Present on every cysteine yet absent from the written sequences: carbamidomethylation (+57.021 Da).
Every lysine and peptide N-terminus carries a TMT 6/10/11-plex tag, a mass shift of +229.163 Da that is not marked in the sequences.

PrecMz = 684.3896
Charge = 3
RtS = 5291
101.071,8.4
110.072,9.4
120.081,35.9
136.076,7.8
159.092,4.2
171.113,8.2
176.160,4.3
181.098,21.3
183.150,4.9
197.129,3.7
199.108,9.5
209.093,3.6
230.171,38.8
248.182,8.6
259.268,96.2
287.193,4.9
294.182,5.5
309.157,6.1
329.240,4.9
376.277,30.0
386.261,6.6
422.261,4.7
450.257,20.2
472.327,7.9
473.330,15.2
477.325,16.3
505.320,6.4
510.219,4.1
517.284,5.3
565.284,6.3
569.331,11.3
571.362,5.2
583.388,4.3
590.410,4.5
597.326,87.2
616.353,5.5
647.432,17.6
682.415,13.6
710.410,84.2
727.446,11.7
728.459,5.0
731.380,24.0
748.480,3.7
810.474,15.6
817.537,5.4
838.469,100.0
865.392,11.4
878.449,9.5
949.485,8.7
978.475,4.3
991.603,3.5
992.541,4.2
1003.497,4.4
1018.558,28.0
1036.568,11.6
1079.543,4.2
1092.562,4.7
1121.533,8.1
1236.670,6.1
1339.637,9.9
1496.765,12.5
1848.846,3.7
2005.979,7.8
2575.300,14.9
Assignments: immonium F = 120.081 | cleaved tag = 230.171 | y3-NH3 2+ = 287.193 | y1 = 376.277 | y2 = 477.325 | b3 = 517.284 | y3 = 590.410 | b4 = 616.353 | y4 = 647.432 | b5 = 731.380 | y6 = 817.537 | b6 = 878.449 | b7 = 949.485 | b9 = 1121.533
Sequence: DTAVDFAN(deam)GLGLGLTK
Probability: 95%
Competing matches: nothing close
PTMs: deamidation on N8 | Elemental formula: C86[13C]8H153N19[15N]2O29 | Precursor mass error: +5.7 ppm | Share of listed intensity explained: 22% | Cleavages seen: 11 of 15 | Measured neutral mass: 2050.147 Da

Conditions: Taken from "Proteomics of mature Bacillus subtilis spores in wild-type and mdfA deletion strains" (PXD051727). Species: Bacillus subtilis PY79. Conditions of this sample: strain: PY79; material: mature spores; extract: high pH reversed-phase peptide fraction; fraction: 4. Digestion: trypsin. Which instrument? Orbitrap Fusion.